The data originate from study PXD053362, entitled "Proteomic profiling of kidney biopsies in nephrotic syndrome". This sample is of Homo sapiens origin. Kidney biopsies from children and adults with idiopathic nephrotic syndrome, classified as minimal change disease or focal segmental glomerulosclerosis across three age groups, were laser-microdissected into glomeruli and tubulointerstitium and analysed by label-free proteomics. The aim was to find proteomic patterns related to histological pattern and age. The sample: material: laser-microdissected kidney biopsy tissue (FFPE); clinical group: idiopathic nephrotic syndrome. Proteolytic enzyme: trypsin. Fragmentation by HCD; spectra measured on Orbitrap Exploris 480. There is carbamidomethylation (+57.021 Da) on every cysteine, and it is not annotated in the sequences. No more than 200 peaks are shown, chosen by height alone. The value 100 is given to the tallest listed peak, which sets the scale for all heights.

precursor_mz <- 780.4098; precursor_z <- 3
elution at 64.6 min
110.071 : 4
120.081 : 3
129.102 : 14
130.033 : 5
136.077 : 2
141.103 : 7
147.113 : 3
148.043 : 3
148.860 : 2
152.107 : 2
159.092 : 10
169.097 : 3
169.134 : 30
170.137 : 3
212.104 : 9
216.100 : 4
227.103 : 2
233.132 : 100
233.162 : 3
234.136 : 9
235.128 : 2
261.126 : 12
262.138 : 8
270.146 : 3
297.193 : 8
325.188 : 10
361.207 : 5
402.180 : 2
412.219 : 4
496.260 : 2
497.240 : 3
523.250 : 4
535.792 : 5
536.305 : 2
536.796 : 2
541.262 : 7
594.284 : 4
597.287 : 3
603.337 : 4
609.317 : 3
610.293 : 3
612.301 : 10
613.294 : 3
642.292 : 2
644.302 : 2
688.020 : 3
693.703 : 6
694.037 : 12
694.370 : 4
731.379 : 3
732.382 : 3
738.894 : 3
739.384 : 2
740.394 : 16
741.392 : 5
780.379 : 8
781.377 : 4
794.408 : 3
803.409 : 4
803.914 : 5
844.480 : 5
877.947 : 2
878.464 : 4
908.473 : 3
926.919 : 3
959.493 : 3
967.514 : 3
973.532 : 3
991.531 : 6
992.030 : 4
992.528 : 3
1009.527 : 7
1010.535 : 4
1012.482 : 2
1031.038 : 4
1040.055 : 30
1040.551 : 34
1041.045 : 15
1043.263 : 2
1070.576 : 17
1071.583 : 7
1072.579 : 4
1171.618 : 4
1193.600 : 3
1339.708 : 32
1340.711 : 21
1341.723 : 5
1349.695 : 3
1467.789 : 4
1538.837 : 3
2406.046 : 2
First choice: M[+15.9949]IPGGLSEAKPATPEIQEIVDK
Posterior probability: 0.99
Protein: Cystatin-A (CSTA, P01040)
Position in protein: 1-22
Taxon: Homo sapiens
Order taken from the database: M1-I2, G4-L6, S7-E8, P11-A12, E18-I19
Fragment assignments:
ion	m/z
y1 +K	147.113
y2 +D	262.138
y3 +V	361.207
y5 +EI	603.337
y6 +Q	731.379
y7 +I	844.480
y8 +E	973.532
y9 +P	1070.576
y9(2+)	535.792
y10 +T	1171.618
y12 +PA	1339.708
y13 +K	1467.789
y14 +A	1538.837
y16(2+) +SE	877.947
y19(2+) +GGL	991.531
y20(2+) +P	1040.055
y20(3+)	693.703
b2 +M[+15.9949]I	261.126
y1-H2O	129.102
b14-NH3	1349.695
b15-H2O(2+)	739.384
b20-NH3(2+)	1031.038
a2	233.132
internal PA-CO	141.103
internal PA	169.097
internal PGG	212.104
internal PE	227.103
internal PAT	270.146
internal AKP	297.193
internal IPGG	325.188
internal PGGLS	412.219
internal PGGLSE	541.262
internal PEIQE	597.287
a2 isotope	234.136
y20(3+) isotope	694.037
y20(3+) 2nd isotope	694.370
y6 isotope	732.382
y19(2+) isotope	992.030
y19(2+) 2nd isotope	992.528
y20(2+) isotope	1040.551
y20(2+) 2nd isotope	1041.045
y9 isotope	1071.583
y9 2nd isotope	1072.579
y12 isotope	1340.711
y12 2nd isotope	1341.723